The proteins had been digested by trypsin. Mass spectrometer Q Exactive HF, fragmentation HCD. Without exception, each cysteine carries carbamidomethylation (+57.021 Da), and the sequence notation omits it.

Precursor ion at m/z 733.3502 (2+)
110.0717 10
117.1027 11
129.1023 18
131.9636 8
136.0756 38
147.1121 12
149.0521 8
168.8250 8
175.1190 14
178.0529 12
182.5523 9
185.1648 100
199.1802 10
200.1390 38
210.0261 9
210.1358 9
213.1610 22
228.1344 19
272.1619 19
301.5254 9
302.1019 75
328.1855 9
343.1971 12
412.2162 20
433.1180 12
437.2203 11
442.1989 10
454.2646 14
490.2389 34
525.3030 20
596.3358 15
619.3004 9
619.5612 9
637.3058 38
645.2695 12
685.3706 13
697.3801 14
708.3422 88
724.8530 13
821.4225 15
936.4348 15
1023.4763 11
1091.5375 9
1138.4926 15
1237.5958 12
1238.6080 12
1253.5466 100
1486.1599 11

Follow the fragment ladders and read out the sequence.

The precursor is at m/z 733.3502, its charge is 2+, and its neutral mass is 1464.686 Da.

Take water plus a proton (19.018) as the start and read the y series from the C-terminus:
y1 175.1190: +156.1012 = R
y? 490.2389: +315.1199 = tentatively E + W, order unknown
y? 637.3058: +147.0669 = F
y? 708.3422: +71.0364 = A
y? 821.4225: +113.0803 = L/I
y? 936.4348: +115.0123 = D
y? 1023.4763: +87.0415 = S
y? 1138.4926: +115.0163 = D
Subtracting the last y ion from MH+: 327.20 = a gap, not read here

The b-ion series, read from the N-terminus, with a start of 1.007 (one proton):
b2 213.1610: +212.1537 = tentatively L/I + V, order unknown
b3 328.1855: +115.0245 = D
b? 645.2695: +317.0840 = a gap, not read here

Combined: {212.1537}DDSDLAF{315.1199}R. These steps give only the mass of each gap. I and L are not distinguished.

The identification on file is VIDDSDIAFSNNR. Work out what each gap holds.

Gap 212.1537 -> VI (212.152)
Gap 315.1199 -> SNN (315.118)
The whole peptide comes to 1464.684 Da, against 1464.686 measured.

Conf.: very high, 99%
Peak assignments:
mz,ion
175.12,y1
490.24,y4
637.31,y5
708.34,y6
821.42,y7
936.43,y8
1023.48,y9
1138.49,y10
1253.55,y11
213.16,b2
328.19,b3
645.27,b6
619.30,y5-H2O
185.16,a2
433.12,int. DDSD